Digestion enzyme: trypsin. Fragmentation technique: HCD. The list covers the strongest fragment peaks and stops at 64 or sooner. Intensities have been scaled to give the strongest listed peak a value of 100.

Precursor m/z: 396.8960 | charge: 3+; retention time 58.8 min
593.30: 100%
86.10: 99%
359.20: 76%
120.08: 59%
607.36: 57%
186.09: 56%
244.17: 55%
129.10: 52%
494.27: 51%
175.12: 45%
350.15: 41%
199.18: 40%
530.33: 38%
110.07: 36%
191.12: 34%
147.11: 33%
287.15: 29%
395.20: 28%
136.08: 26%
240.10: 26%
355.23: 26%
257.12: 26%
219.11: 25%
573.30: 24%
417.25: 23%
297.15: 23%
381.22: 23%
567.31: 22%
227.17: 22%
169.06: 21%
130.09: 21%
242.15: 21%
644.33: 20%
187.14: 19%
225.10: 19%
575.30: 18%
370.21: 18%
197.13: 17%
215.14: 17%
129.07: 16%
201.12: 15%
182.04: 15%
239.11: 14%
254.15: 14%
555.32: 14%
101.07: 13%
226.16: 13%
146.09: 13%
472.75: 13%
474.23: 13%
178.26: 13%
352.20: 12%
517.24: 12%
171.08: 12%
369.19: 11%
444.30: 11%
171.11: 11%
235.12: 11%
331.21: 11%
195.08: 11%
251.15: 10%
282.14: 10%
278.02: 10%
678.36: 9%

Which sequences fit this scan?
1. ILQQIPDHPK	firm, 99%

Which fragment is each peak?
86.10 L/I immonium | 101.07 Q immonium | 110.07 H immonium | 129.10 y1-H2O | 130.09 y1-NH3 | 147.11 y1 | 191.12 y3(2+) | 199.18 a2 | 226.16 y2-H2O | 227.17 b2 | 244.17 y2 | 297.15 y5(2+) | 350.15 int PDH | 355.23 b3 | 370.21 int LQQ | 381.22 y3 | 472.75 y8-H2O(2+) | 575.30 y5-H2O | 593.30 y5

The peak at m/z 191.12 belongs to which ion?
m/z 191.12 represents y3(2+), namely the last 3 residues (HPK), charge 2+.

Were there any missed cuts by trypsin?
No missed sites.

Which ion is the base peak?
The ion y5 accounts for m/z 593.30: the last 5 residues (PDHPK), charge 1+.

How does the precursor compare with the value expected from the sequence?
The m/z should be 396.8960 in theory, so the error is -0.1 ppm.